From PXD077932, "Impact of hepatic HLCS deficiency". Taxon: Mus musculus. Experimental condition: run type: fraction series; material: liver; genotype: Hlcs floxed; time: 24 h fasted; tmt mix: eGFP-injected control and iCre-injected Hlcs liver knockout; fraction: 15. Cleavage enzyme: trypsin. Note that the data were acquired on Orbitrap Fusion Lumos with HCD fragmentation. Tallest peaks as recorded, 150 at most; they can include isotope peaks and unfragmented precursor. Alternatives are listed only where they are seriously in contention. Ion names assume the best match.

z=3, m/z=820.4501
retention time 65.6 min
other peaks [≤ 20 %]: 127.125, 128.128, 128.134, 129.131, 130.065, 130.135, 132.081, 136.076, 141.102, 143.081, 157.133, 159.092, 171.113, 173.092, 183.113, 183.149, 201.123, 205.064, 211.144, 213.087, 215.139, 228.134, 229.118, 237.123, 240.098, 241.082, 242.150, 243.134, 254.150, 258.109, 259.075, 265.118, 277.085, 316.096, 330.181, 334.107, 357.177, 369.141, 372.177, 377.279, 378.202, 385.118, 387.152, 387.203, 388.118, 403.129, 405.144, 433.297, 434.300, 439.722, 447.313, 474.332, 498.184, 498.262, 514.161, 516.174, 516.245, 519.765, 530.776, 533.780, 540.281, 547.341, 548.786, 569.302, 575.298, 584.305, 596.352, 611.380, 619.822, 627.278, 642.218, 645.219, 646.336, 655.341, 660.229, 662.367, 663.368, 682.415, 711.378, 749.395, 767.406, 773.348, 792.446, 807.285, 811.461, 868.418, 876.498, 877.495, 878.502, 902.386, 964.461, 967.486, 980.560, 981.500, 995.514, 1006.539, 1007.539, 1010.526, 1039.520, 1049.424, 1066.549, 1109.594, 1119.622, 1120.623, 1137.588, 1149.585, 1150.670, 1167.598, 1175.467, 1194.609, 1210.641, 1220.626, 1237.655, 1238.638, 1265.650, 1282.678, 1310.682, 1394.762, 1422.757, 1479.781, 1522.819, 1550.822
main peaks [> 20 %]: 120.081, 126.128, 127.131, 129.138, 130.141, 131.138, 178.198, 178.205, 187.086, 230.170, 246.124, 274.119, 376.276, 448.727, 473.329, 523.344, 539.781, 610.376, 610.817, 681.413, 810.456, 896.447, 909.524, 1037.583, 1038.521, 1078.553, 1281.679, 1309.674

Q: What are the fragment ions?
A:
376.28	y1 +K(tmt)
523.34	y2 +F
610.38	y3 +S
681.41	y4 +A
810.46	y5 +E
909.52	y6 +V
980.56	y7 +A
1037.58	y8 +G
1150.67	y9 +I
143.08	b2 +AA
596.35	b6
711.38	b7 +D
1038.52	b10 +PTE
519.77	b10²⁺
1137.59	b11 +V
569.30	b11²⁺
1238.64	b12 +T
619.82	b12²⁺
1309.67	b13 +A
655.34	b13²⁺
1422.76	b14 +I
1479.78	b15 +G
1550.82	b16 +A
792.45	y5-H2O
1220.63	b12-H2O
610.82	b12-H2O²⁺
646.34	b13-H2O²⁺
767.41	b16-NH3²⁺
1010.53	a10
1109.59	a11
1210.64	a12
1281.68	a13
1394.76	a14
1522.82	a16
171.11	int IG
173.09	int TA
183.11	int LS-H2O
183.15	int PL-CO
201.12	int LS
211.14	int PL
213.09	int DP
228.13	int GAV
229.12	int EV
242.15	int AIG
357.18	int GAVE
120.08	imm(F)
230.17	tag ion
126.13	reporter
127.13	reporter
127.13	reporter
128.13	reporter
128.13	reporter
129.13	reporter
129.14	reporter
130.14	reporter
130.14	reporter
131.14	reporter
377.28	y1 iso1
611.38	y3 iso1
682.42	y4 iso1
811.46	y5 iso1
1039.52	b10 iso1
1282.68	a13 iso1
1310.68	b13 iso1

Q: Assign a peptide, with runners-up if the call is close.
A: AAPLSRDPTEVTAIGAVEASFK(tmt)
ID confidence: very high
Runners-up: n/a